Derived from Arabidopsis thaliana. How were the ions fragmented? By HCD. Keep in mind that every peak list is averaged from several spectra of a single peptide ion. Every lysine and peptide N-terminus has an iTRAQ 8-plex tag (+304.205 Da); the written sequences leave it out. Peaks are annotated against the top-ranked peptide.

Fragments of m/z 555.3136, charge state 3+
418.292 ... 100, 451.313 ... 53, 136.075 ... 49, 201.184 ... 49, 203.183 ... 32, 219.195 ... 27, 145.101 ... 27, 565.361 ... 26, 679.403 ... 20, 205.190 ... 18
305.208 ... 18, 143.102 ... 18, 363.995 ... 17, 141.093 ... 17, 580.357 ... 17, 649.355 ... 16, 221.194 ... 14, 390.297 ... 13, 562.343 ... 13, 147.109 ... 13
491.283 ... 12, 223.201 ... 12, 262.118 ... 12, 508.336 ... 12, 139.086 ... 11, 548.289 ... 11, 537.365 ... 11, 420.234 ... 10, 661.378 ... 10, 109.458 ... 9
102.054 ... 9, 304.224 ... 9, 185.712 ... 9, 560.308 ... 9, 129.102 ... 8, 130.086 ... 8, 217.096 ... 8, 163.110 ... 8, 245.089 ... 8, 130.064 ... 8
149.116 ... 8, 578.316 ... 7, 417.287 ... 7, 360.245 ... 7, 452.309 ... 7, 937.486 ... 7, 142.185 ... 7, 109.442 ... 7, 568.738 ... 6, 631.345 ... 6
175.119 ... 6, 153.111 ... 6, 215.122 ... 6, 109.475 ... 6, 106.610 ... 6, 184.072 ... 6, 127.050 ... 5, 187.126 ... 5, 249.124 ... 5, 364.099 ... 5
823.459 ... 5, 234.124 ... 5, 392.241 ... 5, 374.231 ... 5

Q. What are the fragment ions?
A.
* 102.054 = Imm-E
* 305.208 = intact tag
* 390.297 = a1
* 418.292 = b1
* 451.313 = y1
* 452.309 = y1 isotope
* 537.365 = a2
* 562.343 = y2-H2O
* 565.361 = b2
* 580.357 = y2
* 661.378 = b3-H2O
* 679.403 = b3
* 823.459 = b5
* 937.486 = b6

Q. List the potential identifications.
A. {"LFNSGNFEK": "99%"}

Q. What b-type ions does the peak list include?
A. b1, b2, b3, b5 and b6.

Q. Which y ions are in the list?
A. y1 and y2.

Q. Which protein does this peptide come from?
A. Myrosinase 1 (TGG1, P37702), residues 37 to 45.